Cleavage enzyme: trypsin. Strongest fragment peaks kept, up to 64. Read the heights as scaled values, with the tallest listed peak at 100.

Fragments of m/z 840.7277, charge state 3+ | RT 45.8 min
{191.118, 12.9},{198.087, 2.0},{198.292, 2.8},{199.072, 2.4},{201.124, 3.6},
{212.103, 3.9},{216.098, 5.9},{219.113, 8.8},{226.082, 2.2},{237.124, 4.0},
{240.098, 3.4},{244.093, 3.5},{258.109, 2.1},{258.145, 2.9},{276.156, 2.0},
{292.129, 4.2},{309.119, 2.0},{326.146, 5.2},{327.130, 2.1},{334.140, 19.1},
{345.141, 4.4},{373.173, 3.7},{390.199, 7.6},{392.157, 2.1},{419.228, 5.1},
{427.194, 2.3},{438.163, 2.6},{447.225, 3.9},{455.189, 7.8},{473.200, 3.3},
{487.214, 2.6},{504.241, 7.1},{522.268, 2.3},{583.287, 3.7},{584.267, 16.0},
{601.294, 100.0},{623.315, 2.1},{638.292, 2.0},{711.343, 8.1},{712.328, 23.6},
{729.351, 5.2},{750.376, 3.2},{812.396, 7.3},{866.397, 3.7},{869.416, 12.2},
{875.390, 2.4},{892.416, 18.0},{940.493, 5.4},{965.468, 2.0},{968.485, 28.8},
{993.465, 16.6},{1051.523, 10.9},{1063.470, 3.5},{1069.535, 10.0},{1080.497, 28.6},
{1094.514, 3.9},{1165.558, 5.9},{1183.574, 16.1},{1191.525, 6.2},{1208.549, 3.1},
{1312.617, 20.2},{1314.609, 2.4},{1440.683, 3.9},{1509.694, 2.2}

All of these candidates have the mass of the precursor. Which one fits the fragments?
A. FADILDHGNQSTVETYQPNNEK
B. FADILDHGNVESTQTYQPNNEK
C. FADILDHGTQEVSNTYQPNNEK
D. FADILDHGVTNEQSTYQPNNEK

(D)
Matched fragment ions of the b and y series: 12 for A, 12 for B, 12 for C and 19 for D.

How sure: very high
Fragment annotation:
276.16	y2
390.20	y3
504.24	y4
601.29	y5
729.35	y6
892.42	y7
993.47	y8
1080.50	y9
1208.55	y10
219.11	b2
334.14	b3
447.23	b4
812.40	b7
869.42	b8
968.49	b9
1069.54	b10
1183.57	b11
1312.62	b12
1440.68	b13
258.15	y2-H2O
373.17	y3-NH3
487.21	y4-NH3
583.29	y5-H2O
584.27	y5-NH3
711.34	y6-H2O
712.33	y6-NH3
875.39	y7-NH3
1063.47	y9-NH3
1191.53	y10-NH3
1051.52	b10-H2O
1165.56	b11-H2O
1509.69	b14-H2O
191.12	a2
419.23	a4
940.49	a9
198.09	internal-TN-H2O
201.12	internal-VT
212.10	internal-PN
216.10	internal-TN
226.08	internal-NE-H2O
240.10	internal-EQ-H2O
244.09	internal-NE
258.11	internal-EQ
292.13	internal-YQ
326.15	internal-PNN
327.13	internal-TNE-H2O
345.14	internal-TNE
455.19	internal-PNNE
473.20	internal-TNEQ